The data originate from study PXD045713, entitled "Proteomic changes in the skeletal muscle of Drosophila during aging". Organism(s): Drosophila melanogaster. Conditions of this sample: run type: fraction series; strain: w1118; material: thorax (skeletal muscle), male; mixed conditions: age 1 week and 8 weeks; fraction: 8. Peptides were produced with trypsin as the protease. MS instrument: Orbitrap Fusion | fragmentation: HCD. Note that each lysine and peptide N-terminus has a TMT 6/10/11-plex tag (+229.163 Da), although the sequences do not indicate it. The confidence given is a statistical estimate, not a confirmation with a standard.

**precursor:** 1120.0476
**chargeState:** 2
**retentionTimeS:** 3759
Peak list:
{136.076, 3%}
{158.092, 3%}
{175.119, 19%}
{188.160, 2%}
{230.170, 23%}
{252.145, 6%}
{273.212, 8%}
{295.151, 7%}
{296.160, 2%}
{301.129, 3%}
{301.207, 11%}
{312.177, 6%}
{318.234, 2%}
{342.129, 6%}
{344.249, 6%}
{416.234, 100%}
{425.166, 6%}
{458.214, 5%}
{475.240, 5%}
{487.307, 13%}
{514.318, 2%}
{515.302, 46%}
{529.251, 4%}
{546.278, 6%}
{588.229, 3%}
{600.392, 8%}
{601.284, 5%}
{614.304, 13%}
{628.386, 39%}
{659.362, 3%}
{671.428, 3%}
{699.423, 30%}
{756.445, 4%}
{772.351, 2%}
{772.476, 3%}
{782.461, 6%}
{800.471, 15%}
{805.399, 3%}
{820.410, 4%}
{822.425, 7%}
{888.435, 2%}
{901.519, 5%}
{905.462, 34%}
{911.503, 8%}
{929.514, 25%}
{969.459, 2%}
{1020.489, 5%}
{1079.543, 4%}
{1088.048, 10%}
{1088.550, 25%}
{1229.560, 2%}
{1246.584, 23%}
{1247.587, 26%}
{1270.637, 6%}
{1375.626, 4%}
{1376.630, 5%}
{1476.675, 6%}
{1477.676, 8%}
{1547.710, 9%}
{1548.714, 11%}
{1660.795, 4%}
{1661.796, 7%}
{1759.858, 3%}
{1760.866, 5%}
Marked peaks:
imm(Y) 136.076
y1-NH3 158.092
y1 175.119
cleaved tag 230.170
a1 273.212
y2-NH3 295.151
internal YH 301.129
b1 301.207
y2 312.177
internal PED 342.129
b2 416.234
y3-NH3 458.214
y3 475.240
a3 487.307
b3 515.302
y4-NH3 529.251
y4 546.278
a4 600.392
b4 628.386
y5 659.362
a5 671.428
b5 699.423
a6 772.476
b6-H2O 782.461
b6 800.471
y6-NH3 805.399
y6 822.425
a7 901.519
y7-CH4SO 905.462
b7-H2O 911.503
b7 929.514
y7 969.459
y8-CH4SO 1020.489
prec-CH4SO 2+ 1088.048
prec-CH4SO 2+ 13C 1088.550
y10-CH4SO 1246.584
y10-CH4SO 13C 1247.587
b10 1270.637
y11-CH4SO 1375.626
y11-CH4SO 13C 1376.630
y12-CH4SO 1476.675
y12-CH4SO 13C 1477.676
y13-CH4SO 1547.710
y13-CH4SO 13C 1548.714
y14-CH4SO 1660.795
y14-CH4SO 13C 1661.796
y15-CH4SO 1759.858
y15-CH4SO 13C 1760.866
Match: ADVLATEPEDM[Oxidation]YIAYHR 99%
Mods: oxidation on M11 | Theoretical neutral mass: 2238.0830 Da | Precursor error: -1.0 ppm | Share of listed intensity explained: 90% | Bond coverage: 14 of 16 | Order taken from the database: P8-D10